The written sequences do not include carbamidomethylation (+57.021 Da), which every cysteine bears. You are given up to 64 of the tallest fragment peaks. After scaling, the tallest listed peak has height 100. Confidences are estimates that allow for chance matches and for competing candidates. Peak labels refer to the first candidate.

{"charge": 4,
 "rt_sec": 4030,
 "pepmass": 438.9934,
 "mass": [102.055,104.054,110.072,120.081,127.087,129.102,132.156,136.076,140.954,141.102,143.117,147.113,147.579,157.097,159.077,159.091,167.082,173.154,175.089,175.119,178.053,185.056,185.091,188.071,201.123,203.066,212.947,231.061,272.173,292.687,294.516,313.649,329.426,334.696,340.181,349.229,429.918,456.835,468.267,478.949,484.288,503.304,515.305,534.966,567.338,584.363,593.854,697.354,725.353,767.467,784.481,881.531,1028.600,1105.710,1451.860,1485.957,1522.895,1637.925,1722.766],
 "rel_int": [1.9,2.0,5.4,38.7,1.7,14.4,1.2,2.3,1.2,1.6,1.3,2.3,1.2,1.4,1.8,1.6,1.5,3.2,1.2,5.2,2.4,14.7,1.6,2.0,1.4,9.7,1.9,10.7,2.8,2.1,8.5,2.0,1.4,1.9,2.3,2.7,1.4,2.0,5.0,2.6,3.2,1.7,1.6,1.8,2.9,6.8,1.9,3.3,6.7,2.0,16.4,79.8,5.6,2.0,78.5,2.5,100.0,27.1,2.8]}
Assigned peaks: 175.12 is y(1) | 272.17 is y(2) | 584.36 is y(5) | 292.69 is y(5)++ | 349.23 is y(6)++ | 784.48 is y(7) | 881.53 is y(8) | 294.52 is y(8)+++ | 1028.60 is y(9) | 1451.86 is y(13) | 1522.90 is y(14) | 1637.93 is y(15) | 231.06 is b(2) | 313.65 is b(6)++ | 725.35 is b(7) | 468.27 is y(4)-NH3 | 567.34 is y(5)-NH3 | 203.07 is a(2) | 129.10 is int VG-CO | 157.10 is int VG | 167.08 is int PS-H2O | 185.09 is int PS | 201.12 is int SI | 120.08 is F immonium
Proposed peptides:
1. DDAPRAVFPSIVGRPR (confidence 0.99)
Modified residues: none
Mass error: +0.8 ppm
Residues whose order the peaks leave open: P4-A6, V12-R14

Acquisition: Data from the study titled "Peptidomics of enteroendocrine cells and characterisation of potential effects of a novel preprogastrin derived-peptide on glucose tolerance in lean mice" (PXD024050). The sample analysed here came from Mus musculus. FACS-sorted cells or tissue homogenised in 6 M guanidine HCl, 80% acetonitrile precipitation, HLB µElution SPE, reduction and alkylation; nano-flow LC-MS/MS on Q Exactive Plus, data-dependent acquisition, PEAKS identification. The peptides under study were measured in the absence of a protease digestion step.